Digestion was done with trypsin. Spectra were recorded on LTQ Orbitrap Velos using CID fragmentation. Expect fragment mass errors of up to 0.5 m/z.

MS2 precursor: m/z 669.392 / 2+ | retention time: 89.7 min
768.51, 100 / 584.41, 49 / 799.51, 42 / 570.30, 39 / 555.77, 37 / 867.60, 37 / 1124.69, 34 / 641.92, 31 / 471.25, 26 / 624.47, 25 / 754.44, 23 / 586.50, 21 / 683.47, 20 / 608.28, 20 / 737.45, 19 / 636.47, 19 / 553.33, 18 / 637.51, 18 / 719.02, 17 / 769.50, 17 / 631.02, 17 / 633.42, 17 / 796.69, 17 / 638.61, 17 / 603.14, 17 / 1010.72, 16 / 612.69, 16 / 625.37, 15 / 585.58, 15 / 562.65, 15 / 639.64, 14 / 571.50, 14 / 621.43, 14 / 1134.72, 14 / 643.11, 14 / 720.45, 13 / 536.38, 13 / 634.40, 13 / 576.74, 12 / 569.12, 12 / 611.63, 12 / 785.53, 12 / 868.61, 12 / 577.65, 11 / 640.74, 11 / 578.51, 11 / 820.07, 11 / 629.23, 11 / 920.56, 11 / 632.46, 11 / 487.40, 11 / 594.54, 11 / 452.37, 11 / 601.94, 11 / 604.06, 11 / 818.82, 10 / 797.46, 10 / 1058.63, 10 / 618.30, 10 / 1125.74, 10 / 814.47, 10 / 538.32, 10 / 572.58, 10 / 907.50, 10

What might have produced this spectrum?
NVNEILAPALVGK (firm, 99%)

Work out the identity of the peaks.
487.40 [y5] | 553.33 [b5-NH3] | 570.30 [b5] | 584.41 [y6] | 585.58 [y6 M+1] | 683.47 [b6] | 737.45 [b7-NH3] | 754.44 [b7] | 768.51 [y8] | 769.50 [y8 M+1] | 1010.72 [y10] | 1124.69 [y11] | 1125.74 [y11 M+1] | 1134.72 [b11]

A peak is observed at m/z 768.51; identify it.
m/z 768.51 = y8; the last 8 residues (LAPALVGK), charge 1+.

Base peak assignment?
m/z 768.51: y8, the last 8 residues (LAPALVGK), charge 1+.

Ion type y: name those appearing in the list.
y5, y6, y8, y10 and y11.